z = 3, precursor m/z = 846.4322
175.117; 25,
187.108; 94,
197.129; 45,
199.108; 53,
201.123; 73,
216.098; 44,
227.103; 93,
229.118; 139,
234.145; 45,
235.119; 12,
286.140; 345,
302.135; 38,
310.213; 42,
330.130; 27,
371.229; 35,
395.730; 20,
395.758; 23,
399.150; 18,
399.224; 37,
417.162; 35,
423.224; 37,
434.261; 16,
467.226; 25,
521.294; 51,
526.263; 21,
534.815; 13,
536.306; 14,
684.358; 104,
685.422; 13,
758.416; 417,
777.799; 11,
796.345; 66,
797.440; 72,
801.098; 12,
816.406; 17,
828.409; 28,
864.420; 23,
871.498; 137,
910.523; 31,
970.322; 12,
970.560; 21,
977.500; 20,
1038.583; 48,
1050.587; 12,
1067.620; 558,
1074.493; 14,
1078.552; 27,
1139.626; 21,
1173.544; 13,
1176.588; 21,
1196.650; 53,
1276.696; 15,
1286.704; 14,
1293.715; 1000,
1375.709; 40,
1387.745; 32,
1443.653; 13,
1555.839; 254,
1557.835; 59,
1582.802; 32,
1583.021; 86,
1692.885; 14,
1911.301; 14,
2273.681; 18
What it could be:
1. SVDDVETVHPATFTGALLYSSLSK - high
Mods: none; Chemical formula: C113H177N27O39; Calculated mass: 2536.2697 Da; Precursor error: +2.0 ppm; Matched intensity: 19%; Bonds covered: 15 of 23; Precursor neutral mass: 2536.275 Da; Order not fixed by the main ion series: S1-V2, V5-V8, P10-A11, G15-A16, S21-L22, S23-K24
Ion assignments: 234.15 = y2 | 434.26 = y4 | 521.29 = y5 | 684.36 = y6 | 797.44 = y7 | 399.22 = y7^2+ | 910.52 = y8 | 1038.58 = y10 | 1139.63 = y11 | 1286.70 = y12 | 1387.75 = y13 | 1555.84 = y15 | 1692.89 = y16 | 187.11 = b2 | 302.14 = b3 | 417.16 = b4 | 399.15 = b4-18
Likely co-fragmented peptide: DLGLPEPVLPQASSIR/2 at m/z 846.47, with 229.12 = b2 | 286.14 = b3 | 758.42 = y7 | 871.50 = y8 | 1067.62 = y10 | 1293.72 = y12

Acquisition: The sample analysed here came from Schistosoma mansoni. Conditions of this sample: material: esophageal fragment; time: adult, 45 days after mouse infection. Proteins were digested with trypsin.